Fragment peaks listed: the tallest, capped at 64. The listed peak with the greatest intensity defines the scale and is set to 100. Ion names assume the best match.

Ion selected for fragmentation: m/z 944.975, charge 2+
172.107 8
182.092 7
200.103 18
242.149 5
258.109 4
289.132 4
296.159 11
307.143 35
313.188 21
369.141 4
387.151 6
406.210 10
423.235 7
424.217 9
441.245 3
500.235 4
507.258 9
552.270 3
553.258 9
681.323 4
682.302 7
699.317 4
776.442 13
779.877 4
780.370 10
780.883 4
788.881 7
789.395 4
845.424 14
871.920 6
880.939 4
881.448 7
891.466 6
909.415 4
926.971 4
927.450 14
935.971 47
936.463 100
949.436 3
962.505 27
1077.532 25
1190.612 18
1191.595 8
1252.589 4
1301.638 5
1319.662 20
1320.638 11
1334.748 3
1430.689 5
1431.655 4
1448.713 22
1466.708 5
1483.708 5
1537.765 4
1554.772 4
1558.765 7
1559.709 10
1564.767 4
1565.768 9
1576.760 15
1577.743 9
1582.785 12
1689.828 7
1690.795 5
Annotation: y2 = 307.143; y3 = 406.210; y4 = 507.258; y6 = 776.442; y7 = 891.466; y8 = 962.505; y9 = 1077.532; y10 = 1190.612; y11 = 1319.662; y12 = 1448.713; y13 = 1576.760; y13²⁺ = 788.881; y14 = 1689.828; y14²⁺ = 845.424; y15²⁺ = 880.939; b2 = 200.103; b3 = 313.188; b4 = 441.245; b6 = 699.317; b8 = 927.450; b14 = 1582.785; b15²⁺ = 871.920; y2-H2O = 289.132; y11-H2O = 1301.638; y12-H2O = 1430.689; y12-NH3 = 1431.655; y13-H2O = 1558.765; y13-NH3 = 1559.709; y13-H2O²⁺ = 779.877; y13-NH3²⁺ = 780.370; b2-H2O = 182.092; b3-NH3 = 296.159; b4-H2O = 423.235; b4-NH3 = 424.217; b5-H2O = 552.270; b5-NH3 = 553.258; b6-H2O = 681.323; b6-NH3 = 682.302; b8-H2O = 909.415; b11-NH3 = 1252.589; b13-NH3 = 1466.708; b14-H2O = 1564.767; b14-NH3 = 1565.768; a2 = 172.107; parent-H2O²⁺ = 935.971; parent-NH3²⁺ = 936.463; internal-IQ = 242.149; internal-QE = 258.109; internal-QEE-H2O = 369.141; internal-QEE = 387.151; internal-IQEE = 500.235; y15²⁺ M+1 = 881.448
Candidates, best first:
1. QAIQEEIDADRITVC(cam)K (99%)
Modified residues: carbamidomethylation on C15
Intensity explained: 91%
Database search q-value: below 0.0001
From protein: Processing protease (BATR1942_06235, A0ABM5LWW2)
Residues: 408-423
Stretches of unproven order: R11-I12

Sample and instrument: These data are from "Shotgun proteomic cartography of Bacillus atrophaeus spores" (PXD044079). This sample is of Bacillus atrophaeus ATCC 9372 origin. Experimental condition: strain: ATCC 9372; material: spores; extract: SDS-PAGE single band, trypsin digest. Peptides were produced with trypsin as the protease. Mass spectrometer: Q Exactive HF.